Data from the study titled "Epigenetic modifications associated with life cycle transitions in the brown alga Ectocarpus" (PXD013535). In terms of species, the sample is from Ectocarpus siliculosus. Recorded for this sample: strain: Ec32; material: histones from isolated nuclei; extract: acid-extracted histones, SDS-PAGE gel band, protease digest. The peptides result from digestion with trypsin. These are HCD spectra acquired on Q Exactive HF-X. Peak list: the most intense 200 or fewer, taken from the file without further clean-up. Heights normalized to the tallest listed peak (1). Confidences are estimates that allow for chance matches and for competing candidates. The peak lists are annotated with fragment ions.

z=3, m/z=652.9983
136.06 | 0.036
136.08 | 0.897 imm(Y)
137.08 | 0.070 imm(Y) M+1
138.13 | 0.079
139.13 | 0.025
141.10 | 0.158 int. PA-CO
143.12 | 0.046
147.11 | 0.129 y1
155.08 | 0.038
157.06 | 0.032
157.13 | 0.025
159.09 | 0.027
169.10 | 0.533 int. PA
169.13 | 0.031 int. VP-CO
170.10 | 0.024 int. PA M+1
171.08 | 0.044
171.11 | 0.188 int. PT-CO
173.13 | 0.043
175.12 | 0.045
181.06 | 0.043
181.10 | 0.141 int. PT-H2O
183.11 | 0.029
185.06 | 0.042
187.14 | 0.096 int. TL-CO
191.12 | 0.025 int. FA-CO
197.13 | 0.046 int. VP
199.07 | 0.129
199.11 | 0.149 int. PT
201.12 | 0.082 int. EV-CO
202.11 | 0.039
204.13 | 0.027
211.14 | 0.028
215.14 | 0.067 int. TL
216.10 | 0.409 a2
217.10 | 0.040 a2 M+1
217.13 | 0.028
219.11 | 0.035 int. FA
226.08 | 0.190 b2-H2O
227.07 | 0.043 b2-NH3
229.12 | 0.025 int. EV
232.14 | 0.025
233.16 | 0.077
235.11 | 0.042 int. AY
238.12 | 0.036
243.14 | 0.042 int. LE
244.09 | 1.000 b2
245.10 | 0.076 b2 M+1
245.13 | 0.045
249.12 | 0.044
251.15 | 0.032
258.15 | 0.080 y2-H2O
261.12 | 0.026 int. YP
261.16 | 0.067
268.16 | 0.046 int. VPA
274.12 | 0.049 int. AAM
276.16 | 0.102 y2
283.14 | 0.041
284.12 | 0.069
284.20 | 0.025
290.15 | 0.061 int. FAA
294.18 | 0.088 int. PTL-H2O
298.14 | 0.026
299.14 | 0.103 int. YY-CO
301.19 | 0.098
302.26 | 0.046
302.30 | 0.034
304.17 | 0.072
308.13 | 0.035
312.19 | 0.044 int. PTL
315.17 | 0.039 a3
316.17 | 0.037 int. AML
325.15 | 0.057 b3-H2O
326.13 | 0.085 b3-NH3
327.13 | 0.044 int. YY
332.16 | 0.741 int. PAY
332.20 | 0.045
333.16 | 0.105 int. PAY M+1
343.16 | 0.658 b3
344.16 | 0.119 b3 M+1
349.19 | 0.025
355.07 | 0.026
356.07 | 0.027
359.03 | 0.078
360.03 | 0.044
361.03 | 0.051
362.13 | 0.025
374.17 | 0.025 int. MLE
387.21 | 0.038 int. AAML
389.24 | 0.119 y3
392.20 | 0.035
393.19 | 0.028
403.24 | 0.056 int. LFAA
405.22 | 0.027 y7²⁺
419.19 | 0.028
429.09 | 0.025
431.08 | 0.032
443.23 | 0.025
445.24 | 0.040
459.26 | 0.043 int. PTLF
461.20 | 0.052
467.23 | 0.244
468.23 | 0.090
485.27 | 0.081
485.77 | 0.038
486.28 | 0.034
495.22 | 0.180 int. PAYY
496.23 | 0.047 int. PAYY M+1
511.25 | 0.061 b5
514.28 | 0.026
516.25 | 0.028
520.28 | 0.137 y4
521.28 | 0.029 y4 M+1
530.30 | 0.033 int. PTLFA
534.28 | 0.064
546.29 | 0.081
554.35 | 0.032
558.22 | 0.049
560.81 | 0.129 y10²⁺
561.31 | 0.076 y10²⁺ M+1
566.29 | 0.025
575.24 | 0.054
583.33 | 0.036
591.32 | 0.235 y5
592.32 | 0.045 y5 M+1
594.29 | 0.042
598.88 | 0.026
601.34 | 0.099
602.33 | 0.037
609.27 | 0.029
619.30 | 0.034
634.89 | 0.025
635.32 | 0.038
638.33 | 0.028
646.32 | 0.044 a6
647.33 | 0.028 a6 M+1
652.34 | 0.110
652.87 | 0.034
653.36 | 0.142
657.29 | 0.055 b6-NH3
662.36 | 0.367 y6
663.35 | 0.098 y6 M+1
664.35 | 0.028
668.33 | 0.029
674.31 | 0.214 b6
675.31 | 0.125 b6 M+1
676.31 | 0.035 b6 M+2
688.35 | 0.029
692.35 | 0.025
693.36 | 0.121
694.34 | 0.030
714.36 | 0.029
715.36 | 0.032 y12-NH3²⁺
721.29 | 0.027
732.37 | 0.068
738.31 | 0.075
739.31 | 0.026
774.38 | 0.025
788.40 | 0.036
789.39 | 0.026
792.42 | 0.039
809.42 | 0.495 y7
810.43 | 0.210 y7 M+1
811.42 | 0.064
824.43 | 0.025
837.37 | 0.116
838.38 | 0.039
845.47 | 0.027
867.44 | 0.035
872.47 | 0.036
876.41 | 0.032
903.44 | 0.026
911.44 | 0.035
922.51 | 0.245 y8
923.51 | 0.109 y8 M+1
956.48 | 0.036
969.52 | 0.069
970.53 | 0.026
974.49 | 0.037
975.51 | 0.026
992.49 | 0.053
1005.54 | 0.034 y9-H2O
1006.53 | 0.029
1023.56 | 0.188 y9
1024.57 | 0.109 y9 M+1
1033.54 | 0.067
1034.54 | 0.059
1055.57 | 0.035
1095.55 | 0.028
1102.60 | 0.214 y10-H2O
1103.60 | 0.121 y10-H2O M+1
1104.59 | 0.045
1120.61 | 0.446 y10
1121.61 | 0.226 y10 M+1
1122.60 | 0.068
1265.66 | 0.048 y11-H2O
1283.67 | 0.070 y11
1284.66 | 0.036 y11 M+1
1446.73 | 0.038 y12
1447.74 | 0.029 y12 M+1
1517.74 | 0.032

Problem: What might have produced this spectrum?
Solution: {"NEVPAYYPTLFAAMLEK": "confident, 99%"}
Likely interfering peptide: FLSQPFFVAEVFTGSPGK, charge 3, m/z 653.34; its peaks: y2 = 204.13; b2 = 261.16; y3 = 301.19; y5 = 445.24; y6 = 546.29; y7 = 693.36; b7 = 867.44